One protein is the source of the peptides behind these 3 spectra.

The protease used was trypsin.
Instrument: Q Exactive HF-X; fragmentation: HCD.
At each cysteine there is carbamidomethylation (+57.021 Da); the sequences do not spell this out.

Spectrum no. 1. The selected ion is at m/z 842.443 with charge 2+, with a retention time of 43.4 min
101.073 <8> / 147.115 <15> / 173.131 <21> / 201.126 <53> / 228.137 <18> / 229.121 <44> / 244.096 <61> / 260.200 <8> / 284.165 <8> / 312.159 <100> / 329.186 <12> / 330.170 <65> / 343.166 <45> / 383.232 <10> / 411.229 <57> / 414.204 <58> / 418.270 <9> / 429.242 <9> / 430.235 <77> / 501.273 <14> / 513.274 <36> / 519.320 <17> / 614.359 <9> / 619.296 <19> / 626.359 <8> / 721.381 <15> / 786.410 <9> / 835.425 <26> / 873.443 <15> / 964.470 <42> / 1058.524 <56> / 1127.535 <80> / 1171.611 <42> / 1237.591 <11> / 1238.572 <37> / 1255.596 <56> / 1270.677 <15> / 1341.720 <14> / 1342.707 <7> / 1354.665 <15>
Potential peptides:
1. DQVAVIGQSGDLAPADK (confidence 99%)
Ions assigned: 147.115 = y1, 430.235 = y4, 501.273 = y5, 614.359 = y6, 786.410 = y8, 873.443 = y9, 1058.524 = y11, 1171.611 = y12, 1270.677 = y13, 1341.720 = y14, 244.096 = b2, 343.166 = b3, 414.204 = b4, 513.274 = b5, 626.359 = b6, 101.073 = immonium Q
Likely interfering peptide: DLTVQYENSDTSALK/2 at m/z 842.41, with 229.121 = b2, 260.200 = y2, 330.170 = b3, 418.270 = y4, 429.242 = b4, 519.320 = y5, 721.381 = y7, 835.425 = y8, 964.470 = y9, 1127.535 = y10, 1255.596 = y11, 1354.665 = y12

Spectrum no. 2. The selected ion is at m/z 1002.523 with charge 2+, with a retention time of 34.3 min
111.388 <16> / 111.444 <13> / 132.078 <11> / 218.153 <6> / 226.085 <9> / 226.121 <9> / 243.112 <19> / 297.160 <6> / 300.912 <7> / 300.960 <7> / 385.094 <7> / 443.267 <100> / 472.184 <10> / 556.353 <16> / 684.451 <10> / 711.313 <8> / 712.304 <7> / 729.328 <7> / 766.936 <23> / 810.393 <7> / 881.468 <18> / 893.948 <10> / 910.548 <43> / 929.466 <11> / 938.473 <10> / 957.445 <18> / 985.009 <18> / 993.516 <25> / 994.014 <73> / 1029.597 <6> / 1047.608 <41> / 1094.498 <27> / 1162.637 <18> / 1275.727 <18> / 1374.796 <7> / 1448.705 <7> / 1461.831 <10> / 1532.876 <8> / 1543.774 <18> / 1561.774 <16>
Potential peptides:
1. NQGGDASVIDHPEKLPQAK (confidence 99%)
Ions assigned: 218.153 = y2, 443.267 = y4, 556.353 = y5, 684.451 = y6, 910.548 = y8, 1047.608 = y9, 1162.637 = y10, 1275.727 = y11, 1374.796 = y12, 1461.831 = y13, 1532.876 = y14, 766.936 = y14^2+, 881.468 = y17^2+, 243.112 = b2, 472.184 = b5, 729.328 = b8, 957.445 = b10, 1094.498 = b11, 1448.705 = b14, 1561.774 = b15, 893.948 = b17^2+, 929.466 = b18^2+, 1029.597 = y9-H2O, 226.085 = b2-NH3, 711.313 = b8-H2O, 712.304 = b8-NH3, 1543.774 = b15-H2O, 993.516 = precursor-H2O^2+, 994.014 = precursor-NH3^2+, 226.121 = int(PQ), 297.160 = int(PQA)

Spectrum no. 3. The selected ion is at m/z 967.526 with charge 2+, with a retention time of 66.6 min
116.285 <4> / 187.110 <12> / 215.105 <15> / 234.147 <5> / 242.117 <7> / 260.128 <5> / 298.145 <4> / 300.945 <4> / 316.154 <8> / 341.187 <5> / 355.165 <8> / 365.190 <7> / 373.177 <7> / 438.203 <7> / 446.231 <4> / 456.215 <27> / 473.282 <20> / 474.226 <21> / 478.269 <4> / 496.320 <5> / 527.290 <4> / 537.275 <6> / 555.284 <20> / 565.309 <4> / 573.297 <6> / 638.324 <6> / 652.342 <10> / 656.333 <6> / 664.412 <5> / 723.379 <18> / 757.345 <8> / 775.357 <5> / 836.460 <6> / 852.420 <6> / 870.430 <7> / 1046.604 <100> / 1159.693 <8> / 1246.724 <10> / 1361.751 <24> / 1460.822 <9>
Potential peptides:
1. DVTGTVDSIPLIASSIMSK (confidence 99%)
Ions assigned: 234.147 = y2, 365.190 = y3, 565.309 = y5, 652.342 = y6, 723.379 = y7, 836.460 = y8, 1046.604 = y10, 1159.693 = y11, 1246.724 = y12, 1361.751 = y13, 1460.822 = y14, 215.105 = b2, 316.154 = b3, 373.177 = b4, 474.226 = b5, 573.297 = b6, 775.357 = b8, 298.145 = b3-H2O, 355.165 = b4-H2O, 456.215 = b5-H2O, 555.284 = b6-H2O, 757.345 = b8-H2O, 870.430 = b9-H2O, 187.110 = a2, 446.231 = a5, 242.117 = int(TGT-H2O), 260.128 = int(TGT)

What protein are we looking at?
Pyrimidine-nucleoside phosphorylase (RAK27_09365, A0AAW9JZE4, Carnobacterium maltaromaticum).

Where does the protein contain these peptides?
DQVAVIGQSGDLAPADK (146-162), DVTGTVDSIPLIASSIMSK (169-187), NQGGDASVIDHPEKLPQAK (315-333).

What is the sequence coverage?
A total of 55 of 433 residues (13%).